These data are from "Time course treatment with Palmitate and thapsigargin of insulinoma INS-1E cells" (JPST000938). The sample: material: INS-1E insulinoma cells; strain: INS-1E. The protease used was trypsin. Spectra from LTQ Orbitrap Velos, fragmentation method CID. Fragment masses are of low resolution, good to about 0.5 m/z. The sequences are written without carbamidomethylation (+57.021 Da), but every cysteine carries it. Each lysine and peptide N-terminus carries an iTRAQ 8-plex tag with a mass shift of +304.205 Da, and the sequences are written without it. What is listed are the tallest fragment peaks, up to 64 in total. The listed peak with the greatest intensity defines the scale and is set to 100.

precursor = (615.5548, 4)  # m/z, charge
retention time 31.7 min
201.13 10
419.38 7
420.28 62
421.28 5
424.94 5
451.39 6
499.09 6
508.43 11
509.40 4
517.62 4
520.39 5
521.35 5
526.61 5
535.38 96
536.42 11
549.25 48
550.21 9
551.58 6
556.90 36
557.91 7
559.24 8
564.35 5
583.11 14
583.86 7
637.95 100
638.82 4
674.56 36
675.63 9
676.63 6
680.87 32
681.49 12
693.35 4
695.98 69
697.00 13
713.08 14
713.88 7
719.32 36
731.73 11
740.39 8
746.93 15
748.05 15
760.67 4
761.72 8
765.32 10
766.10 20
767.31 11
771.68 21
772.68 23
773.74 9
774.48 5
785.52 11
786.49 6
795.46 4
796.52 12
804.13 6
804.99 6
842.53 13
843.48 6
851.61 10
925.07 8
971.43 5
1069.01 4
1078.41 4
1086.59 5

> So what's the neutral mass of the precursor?
A neutral mass of 2458.190 Da follows from (m/z − 1.00728) × 4.

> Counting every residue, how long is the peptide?
A total of 16 residues.

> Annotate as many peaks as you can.
451.39 (y1 +K); 508.43 (y2 +G); 785.52 (y5 +GGY); 535.38 (y8 2+ +AGR); 674.56 (y10 2+ +YD); 796.52 (y12 2+ +ED); 637.95 (y14 3+ +YR); 680.87 (y15 3+ +E); 420.28 (b1 +D); 549.25 (b2 +E); 556.90 (b6 2+); 695.98 (b8 2+ +YD); 851.61 (b4-NH3); 521.35 (a2); 731.73 (b9 2+ or y11 2+); 421.28 (b1 iso1); 509.40 (y2 iso1); 550.21 (b2 iso1); 786.49 (y5 iso1)

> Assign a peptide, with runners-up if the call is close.
DEYREDYDAGRGGYGK
Probability: 99%

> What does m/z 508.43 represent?
Assignment for m/z 508.43: y2, i.e. the last 2 residues (GK), charge 1+.